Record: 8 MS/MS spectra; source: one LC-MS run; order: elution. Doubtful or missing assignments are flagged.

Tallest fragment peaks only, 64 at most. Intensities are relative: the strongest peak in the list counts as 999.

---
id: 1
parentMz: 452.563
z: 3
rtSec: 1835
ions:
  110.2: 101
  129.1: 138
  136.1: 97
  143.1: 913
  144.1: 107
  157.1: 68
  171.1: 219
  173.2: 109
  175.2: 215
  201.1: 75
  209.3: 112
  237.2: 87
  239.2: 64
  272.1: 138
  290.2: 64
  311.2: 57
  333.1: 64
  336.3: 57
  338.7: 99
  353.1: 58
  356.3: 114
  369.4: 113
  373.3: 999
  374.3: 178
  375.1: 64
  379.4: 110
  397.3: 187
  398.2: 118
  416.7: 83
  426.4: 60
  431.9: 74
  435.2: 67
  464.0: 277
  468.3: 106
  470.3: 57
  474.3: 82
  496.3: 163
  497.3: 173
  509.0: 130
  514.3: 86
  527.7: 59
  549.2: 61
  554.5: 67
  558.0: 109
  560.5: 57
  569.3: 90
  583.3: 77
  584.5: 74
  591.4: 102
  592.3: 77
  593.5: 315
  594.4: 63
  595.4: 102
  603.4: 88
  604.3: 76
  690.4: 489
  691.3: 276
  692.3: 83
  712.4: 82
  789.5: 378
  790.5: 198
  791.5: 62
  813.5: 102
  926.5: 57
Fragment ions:
| m/z | ion |
|---|---|
| 175.2 | y1 |
| 373.3 | y3 |
| 591.4 | y5 |
| 690.4 | y6 |
| 789.5 | y7 |
| 926.5 | y8 |
| 464.0 | y8^2+ |
| 514.3 | y9^2+ |
| 558.0 | y10^2+ |
| 593.5 | y11^2+ |
| 171.1 | b2 |
| 157.1 | y1-H2O |
| 356.3 | y3-NH3 |
| 470.3 | y4-H2O |
| 584.5 | y11-H2O^2+ |
| 311.2 | b4-H2O |
| 143.1 | a2 |
| 110.2 | imm H |
| 374.3 | y3 iso1 |
| 691.3 | y6 iso1 |
| 790.5 | y7 iso1 |
Leading candidate: AVASTHVVCDPTR 0.90

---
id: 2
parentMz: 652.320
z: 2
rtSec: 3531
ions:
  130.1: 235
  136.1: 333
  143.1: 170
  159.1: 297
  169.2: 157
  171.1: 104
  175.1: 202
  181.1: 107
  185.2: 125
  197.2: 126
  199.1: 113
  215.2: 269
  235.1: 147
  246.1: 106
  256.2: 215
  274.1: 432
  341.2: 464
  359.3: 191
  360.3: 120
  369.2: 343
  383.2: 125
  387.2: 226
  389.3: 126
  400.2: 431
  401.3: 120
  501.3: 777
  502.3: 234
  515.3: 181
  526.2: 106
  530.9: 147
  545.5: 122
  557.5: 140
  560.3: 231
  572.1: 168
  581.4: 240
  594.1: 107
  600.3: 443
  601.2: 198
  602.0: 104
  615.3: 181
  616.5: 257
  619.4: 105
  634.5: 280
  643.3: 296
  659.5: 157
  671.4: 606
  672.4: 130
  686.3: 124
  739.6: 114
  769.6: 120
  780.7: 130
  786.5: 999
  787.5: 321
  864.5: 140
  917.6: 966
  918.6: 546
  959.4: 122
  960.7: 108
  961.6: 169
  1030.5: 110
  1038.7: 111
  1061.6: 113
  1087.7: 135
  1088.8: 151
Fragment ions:
| m/z | ion |
|---|---|
| 175.1 | y1 |
| 400.2 | y3 |
| 501.3 | y4 |
| 600.3 | y5 |
| 671.4 | y6 |
| 786.5 | y7 |
| 917.6 | y8 |
| 1030.5 | y9 |
| 1087.7 | y10 |
| 274.1 | b3 |
| 387.2 | b4 |
| 383.2 | y3-NH3 |
| 199.1 | b2-H2O |
| 256.2 | b3-H2O |
| 369.2 | b4-H2O |
| 615.3 | b6-H2O |
| 686.3 | b7-H2O |
| 246.1 | a3 |
| 359.3 | a4 |
| 643.3 | precursor-H2O^2+ |
| 401.3 | y3 iso1 |
| 502.3 | y4 iso1 |
| 601.2 | y5 iso1 |
| 672.4 | y6 iso1 |
| 787.5 | y7 iso1 |
| 918.6 | y8 iso1 |
Leading candidate: ESGLMN(deam)AVTPQR 0.98
Modifications: deamidation on N6
Chemical formula: C53H90N16O20S
Calculated monoisotopic mass: 1302.6238 Da

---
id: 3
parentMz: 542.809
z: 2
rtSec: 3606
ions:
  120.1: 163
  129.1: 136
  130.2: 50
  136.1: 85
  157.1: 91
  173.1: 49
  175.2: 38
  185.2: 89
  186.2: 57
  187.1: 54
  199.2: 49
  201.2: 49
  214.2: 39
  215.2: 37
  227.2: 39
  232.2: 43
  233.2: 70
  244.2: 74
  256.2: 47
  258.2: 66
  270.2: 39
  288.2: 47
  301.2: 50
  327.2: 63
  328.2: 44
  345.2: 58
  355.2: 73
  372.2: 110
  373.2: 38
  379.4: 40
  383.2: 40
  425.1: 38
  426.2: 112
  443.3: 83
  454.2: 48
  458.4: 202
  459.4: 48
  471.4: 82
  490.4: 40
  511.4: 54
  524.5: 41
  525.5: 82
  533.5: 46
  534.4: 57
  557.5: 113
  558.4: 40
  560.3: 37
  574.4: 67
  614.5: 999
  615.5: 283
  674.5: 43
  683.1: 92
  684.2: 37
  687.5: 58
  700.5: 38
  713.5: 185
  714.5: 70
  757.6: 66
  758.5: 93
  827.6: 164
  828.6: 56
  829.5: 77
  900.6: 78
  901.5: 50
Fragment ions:
| m/z | ion |
|---|---|
| 232.2 | y2 |
| 345.2 | y3 |
| 458.4 | y4 |
| 557.5 | y5 |
| 614.5 | y6 |
| 713.5 | y7 |
| 827.6 | y8 |
| 129.1 | b2 |
| 258.2 | b3 |
| 372.2 | b4 |
| 471.4 | b5 |
| 214.2 | y2-H2O |
| 355.2 | b4-NH3 |
| 454.2 | b5-NH3 |
| 443.3 | a5 |
| 373.2 | b4 iso1 |
| 459.4 | y4 iso1 |
| 558.4 | y5 iso1 |
| 615.5 | y6 iso1 |
| 714.5 | y7 iso1 |
| 828.6 | y8 iso1 |
Leading candidate: AGENVGVLLRG 0.99
Modifications: none
Chemical formula: C46H81N15O15
Calculated monoisotopic mass: 1083.6037 Da

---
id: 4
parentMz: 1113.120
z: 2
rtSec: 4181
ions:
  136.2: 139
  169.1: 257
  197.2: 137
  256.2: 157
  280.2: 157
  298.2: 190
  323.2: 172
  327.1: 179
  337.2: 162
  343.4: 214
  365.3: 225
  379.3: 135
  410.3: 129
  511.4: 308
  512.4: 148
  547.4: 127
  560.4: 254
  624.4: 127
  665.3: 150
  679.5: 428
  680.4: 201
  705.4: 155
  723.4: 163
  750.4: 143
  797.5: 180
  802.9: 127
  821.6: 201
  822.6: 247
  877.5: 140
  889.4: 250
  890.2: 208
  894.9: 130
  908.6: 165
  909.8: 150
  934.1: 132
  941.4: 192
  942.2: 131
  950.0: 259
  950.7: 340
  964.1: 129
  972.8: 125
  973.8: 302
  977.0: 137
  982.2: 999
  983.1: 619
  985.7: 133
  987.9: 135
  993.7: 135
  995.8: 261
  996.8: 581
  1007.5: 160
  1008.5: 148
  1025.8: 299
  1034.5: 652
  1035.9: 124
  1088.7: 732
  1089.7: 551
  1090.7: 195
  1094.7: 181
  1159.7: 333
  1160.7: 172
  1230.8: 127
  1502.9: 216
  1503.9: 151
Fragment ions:
| m/z | ion |
|---|---|
| 343.4 | y3 |
| 511.4 | y5 |
| 679.5 | y7 |
| 750.4 | y8 |
| 821.6 | y9 |
| 1088.7 | y12 |
| 1159.7 | y13 |
| 1230.8 | y14 |
| 1502.9 | y17 |
| 985.7 | y22^2+ |
| 1034.5 | y23^2+ |
| 256.2 | b3 |
| 327.1 | b4 |
| 624.4 | b7 |
| 723.4 | b8 |
| 705.4 | b8-H2O |
| 877.5 | b10-NH3 |
| 680.4 | y7 iso1 |
| 1089.7 | y12 iso1 |
| 1160.7 | y13 iso1 |
| 1503.9 | y17 iso1 |
Leading candidate: SAPAPVTVGNTAAPAVAAPAPAPVK 0.99
Modifications: none
Chemical formula: C100H165N27O30
Calculated monoisotopic mass: 2224.2216 Da

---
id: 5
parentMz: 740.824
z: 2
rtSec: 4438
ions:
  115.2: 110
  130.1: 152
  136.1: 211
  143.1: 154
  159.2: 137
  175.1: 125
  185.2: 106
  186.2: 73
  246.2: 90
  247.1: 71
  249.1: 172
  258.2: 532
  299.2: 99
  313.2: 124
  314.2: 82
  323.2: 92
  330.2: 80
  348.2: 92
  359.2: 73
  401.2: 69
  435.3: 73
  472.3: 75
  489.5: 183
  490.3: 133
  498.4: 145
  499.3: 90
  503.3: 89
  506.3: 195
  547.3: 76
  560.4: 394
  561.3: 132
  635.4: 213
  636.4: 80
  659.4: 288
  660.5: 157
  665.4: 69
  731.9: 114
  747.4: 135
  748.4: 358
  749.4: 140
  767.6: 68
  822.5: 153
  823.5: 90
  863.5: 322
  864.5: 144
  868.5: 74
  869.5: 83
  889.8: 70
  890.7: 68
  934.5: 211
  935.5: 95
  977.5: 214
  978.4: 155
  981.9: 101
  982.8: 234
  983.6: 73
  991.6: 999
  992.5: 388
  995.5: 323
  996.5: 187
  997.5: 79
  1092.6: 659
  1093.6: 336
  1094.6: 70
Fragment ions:
| m/z | ion |
|---|---|
| 175.1 | y1 |
| 435.3 | y3 |
| 506.3 | y4 |
| 635.4 | y5 |
| 748.4 | y6 |
| 863.5 | y7 |
| 934.5 | y8 |
| 991.6 | y9 |
| 1092.6 | y10 |
| 143.1 | b2 |
| 258.2 | b3 |
| 547.3 | b6 |
| 472.3 | b5-H2O |
| 115.2 | a2 |
| 731.9 | precursor-H2O^2+ |
| 636.4 | y5 iso1 |
| 749.4 | y6 iso1 |
| 864.5 | y7 iso1 |
| 935.5 | y8 iso1 |
| 992.5 | y9 iso1 |
| 1093.6 | y10 iso1 |
Leading candidate: AADMTGADIEAMT(fo)R 0.85
Modifications: formylation on T13
Chemical formula: C58H97N17O24S2
Calculated monoisotopic mass: 1479.6334 Da

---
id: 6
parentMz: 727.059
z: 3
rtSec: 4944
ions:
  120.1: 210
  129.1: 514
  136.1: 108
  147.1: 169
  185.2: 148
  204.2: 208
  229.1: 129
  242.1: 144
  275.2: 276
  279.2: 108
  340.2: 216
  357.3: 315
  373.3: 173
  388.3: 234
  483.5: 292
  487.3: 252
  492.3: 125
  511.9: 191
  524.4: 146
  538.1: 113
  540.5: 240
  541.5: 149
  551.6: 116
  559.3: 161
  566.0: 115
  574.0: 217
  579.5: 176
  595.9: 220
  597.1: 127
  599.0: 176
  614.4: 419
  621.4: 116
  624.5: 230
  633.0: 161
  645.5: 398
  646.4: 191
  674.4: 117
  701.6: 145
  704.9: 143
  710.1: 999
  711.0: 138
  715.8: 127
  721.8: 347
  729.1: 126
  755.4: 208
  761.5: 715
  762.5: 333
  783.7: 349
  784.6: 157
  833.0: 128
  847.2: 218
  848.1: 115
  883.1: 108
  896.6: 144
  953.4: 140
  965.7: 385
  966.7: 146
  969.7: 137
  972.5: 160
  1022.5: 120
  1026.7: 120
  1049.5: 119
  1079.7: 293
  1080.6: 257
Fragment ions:
| m/z | ion |
|---|---|
| 147.1 | y1 |
| 204.2 | y2 |
| 275.2 | y3 |
| 388.3 | y4 |
| 487.3 | y5 |
| 624.5 | y6 |
| 755.4 | y7 |
| 965.7 | y9 |
| 483.5 | y9^2+ |
| 1022.5 | y10 |
| 511.9 | y10^2+ |
| 1079.7 | y11 |
| 540.5 | y11^2+ |
| 633.0 | y13^2+ |
| 710.1 | y15^2+ |
| 783.7 | y16^2+ |
| 833.0 | y17^2+ |
| 969.7 | y20^2+ |
| 357.3 | b3 |
| 614.4 | b6 |
| 761.5 | b7 |
| 972.5 | b10 |
| 847.2 | b17^2+ |
| 896.6 | b18^2+ |
| 129.1 | y1-H2O |
| 340.2 | b3-NH3 |
| 599.0 | b13-H2O^2+ |
| 579.5 | b12^2+ or y18^3+ |
| 120.1 | imm F |
| 762.5 | b7 iso1 |
| 966.7 | y9 iso1 |
Leading candidate: KLN(deam)SAVFPGGQGGPLMHVIAGK 0.98
Modifications: deamidation on N3
Chemical formula: C98H159N27O27S
Calculated monoisotopic mass: 2178.1619 Da

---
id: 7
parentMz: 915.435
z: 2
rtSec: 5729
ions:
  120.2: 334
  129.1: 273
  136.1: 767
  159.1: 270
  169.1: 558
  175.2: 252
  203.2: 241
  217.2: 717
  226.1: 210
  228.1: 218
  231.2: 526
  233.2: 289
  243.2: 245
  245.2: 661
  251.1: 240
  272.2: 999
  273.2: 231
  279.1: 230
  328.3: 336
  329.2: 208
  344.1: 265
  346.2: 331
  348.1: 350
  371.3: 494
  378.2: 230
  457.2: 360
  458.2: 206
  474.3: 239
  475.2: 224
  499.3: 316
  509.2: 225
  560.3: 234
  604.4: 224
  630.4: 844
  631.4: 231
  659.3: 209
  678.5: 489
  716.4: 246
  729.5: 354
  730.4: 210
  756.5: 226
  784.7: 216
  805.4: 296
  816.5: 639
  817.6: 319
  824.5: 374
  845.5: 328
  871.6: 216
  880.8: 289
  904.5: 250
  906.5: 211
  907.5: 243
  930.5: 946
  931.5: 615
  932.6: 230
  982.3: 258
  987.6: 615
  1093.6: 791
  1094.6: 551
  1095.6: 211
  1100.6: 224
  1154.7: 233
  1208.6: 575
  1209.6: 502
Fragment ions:
| m/z | ion |
|---|---|
| 175.2 | y1 |
| 272.2 | y2 |
| 371.3 | y3 |
| 499.3 | y4 |
| 630.4 | y5 |
| 729.5 | y6 |
| 816.5 | y7 |
| 930.5 | y8 |
| 1093.6 | y9 |
| 1208.6 | y10 |
| 678.5 | y11^2+ |
| 245.2 | b2 |
| 346.2 | b3 |
| 228.1 | b2-NH3 |
| 328.3 | b3-H2O |
| 457.2 | b4-H2O |
| 604.4 | b5-H2O |
| 217.2 | a2 |
| 906.5 | precursor-H2O^2+ |
| 120.2 | imm F |
| 136.1 | imm Y |
| 631.4 | y5 iso1 |
| 730.4 | y6 iso1 |
| 817.6 | y7 iso1 |
| 931.5 | y8 iso1 |
| 1094.6 | y9 iso1 |
| 1209.6 | y10 iso1 |
Leading candidate: LMTEFN(deam)YNSVMQVPR 0.50; or LMTEFNYN(deam)SVMQVPR 0.40

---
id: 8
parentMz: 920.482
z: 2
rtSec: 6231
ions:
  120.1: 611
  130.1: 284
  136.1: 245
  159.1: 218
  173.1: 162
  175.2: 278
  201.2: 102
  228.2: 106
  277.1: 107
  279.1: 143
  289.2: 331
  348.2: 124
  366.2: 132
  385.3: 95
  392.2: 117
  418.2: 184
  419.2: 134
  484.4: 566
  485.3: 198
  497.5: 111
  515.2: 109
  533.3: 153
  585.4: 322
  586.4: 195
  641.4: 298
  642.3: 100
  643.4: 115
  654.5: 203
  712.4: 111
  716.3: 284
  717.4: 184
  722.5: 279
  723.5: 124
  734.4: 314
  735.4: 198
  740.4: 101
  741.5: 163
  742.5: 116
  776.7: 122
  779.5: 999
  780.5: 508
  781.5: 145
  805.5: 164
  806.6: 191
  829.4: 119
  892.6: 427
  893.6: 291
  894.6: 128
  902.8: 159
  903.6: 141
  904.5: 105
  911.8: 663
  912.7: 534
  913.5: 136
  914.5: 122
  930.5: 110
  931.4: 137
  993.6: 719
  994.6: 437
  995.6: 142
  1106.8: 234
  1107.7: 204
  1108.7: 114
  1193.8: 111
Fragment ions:
| m/z | ion |
|---|---|
| 175.2 | y1 |
| 484.4 | y4 |
| 585.4 | y5 |
| 722.5 | y6 |
| 779.5 | y7 |
| 892.6 | y8 |
| 993.6 | y9 |
| 497.5 | y9^2+ |
| 1106.8 | y10 |
| 1193.8 | y11 |
| 654.5 | y12^2+ |
| 776.7 | y14^2+ |
| 289.2 | b2 |
| 418.2 | b3 |
| 533.3 | b4 |
| 734.4 | b6 |
| 515.2 | b4-H2O |
| 716.3 | b6-H2O |
| 829.4 | b7-H2O |
| 930.5 | b8-H2O |
| 931.4 | b8-NH3 |
| 911.8 | precursor-H2O^2+ |
| 120.1 | imm F |
| 485.3 | y4 iso1 |
| 723.5 | y6 iso1 |
| 780.5 | y7 iso1 |
| 893.6 | y8 iso1 |
| 994.6 | y9 iso1 |
| 1107.7 | y10 iso1 |
Leading candidate: (fo)-IFEDNSLTIGHTPLVR 0.75

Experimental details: Proteolysis was carried out with trypsin. Spectra were recorded on Orbitrap Fusion using HCD fragmentation. Fragments were measured at unit resolution, so match them within 0.5 m/z.